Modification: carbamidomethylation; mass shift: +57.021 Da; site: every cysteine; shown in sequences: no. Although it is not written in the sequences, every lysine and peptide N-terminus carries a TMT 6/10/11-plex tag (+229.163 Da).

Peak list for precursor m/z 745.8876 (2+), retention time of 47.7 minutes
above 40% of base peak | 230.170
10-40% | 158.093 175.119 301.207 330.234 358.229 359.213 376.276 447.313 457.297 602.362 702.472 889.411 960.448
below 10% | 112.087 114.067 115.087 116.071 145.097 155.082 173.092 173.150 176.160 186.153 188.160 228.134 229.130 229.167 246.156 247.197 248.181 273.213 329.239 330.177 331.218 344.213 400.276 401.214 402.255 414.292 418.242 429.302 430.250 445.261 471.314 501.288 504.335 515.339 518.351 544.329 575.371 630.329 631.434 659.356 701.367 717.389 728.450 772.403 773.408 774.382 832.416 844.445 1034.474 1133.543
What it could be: {"QVSDDDAIATAR": 0.99}
Modified residues: only the fixed ones
Calculated monoisotopic mass: 1489.7575 Da
Share of listed intensity explained: 57%
Cleavages seen: 10 of 11
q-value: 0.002
Precursor neutral mass: 1489.761 Da
Order taken from the database: A9-T10
Explained peaks: 112.087 [immonium R-NH3], 158.093 [y1-NH3], 175.119 [y1], 229.130 [y2-NH3], 230.170 [whole tag], 246.156 [y2], 330.177 [y3-NH3], 330.234 [a1], 358.229 [b1], 401.214 [y4-NH3], 418.242 [y4], 429.302 [a2], 457.297 [b2], 544.329 [b3], 602.362 [y6], 659.356 [b4], 717.389 [y7], 774.382 [b5], 832.416 [y8], 889.411 [b6], 960.448 [b7], 1034.474 [y10], 1133.543 [y11]

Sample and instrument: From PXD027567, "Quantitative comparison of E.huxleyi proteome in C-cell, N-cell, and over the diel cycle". Species sampled: Emiliania huxleyi. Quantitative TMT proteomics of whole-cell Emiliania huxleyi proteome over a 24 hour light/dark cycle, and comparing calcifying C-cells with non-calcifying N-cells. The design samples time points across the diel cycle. Proteins were proteolysed with trypsin. Mass spectrometer Q Exactive HF, fragmentation HCD.